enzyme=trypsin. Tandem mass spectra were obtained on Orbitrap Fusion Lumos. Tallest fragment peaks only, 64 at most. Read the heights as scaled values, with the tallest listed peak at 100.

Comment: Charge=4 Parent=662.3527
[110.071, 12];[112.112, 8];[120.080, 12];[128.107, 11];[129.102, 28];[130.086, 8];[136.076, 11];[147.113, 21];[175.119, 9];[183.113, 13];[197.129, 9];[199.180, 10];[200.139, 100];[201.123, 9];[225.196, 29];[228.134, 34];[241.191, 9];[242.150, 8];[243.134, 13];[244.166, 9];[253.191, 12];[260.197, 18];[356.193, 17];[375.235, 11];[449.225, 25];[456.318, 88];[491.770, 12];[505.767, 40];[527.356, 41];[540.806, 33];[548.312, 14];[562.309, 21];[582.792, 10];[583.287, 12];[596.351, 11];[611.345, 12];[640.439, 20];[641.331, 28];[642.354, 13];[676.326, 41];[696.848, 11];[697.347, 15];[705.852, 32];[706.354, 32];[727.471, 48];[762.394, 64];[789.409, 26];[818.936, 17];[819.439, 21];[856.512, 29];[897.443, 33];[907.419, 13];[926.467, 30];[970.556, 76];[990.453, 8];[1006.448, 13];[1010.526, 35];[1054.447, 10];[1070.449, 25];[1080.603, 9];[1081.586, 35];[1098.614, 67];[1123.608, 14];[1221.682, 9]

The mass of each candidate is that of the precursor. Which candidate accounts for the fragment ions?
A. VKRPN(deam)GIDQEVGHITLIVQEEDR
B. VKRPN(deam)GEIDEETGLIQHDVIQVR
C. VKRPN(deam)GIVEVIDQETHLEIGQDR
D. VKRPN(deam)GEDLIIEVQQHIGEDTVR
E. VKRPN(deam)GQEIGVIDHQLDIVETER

Answer: D
Matched b and y ions: 3 for A, 5 for B, 2 for C, 16 for D and 2 for E.

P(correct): 0.95
Ion assignments: 175.119 [y1], 375.235 [y3], 676.326 [y6], 789.409 [y7], 926.467 [y8], 641.331 [y11 2+], 705.852 [y12 2+], 762.394 [y13 2+], 818.936 [y14 2+], 596.351 [b5], 897.443 [b8], 449.225 [b8 2+], 1010.526 [b9], 505.767 [b9 2+], 1123.608 [b10], 562.309 [b10 2+], 582.792 [y10-H2O 2+], 583.287 [y10-NH3 2+], 696.848 [y12-H2O 2+], 356.193 [int(VQQ)], 110.071 [imm H], 697.347 [y12-H2O 2+ 13C], 706.354 [y12 2+ 13C], 819.439 [y14 2+ 13C]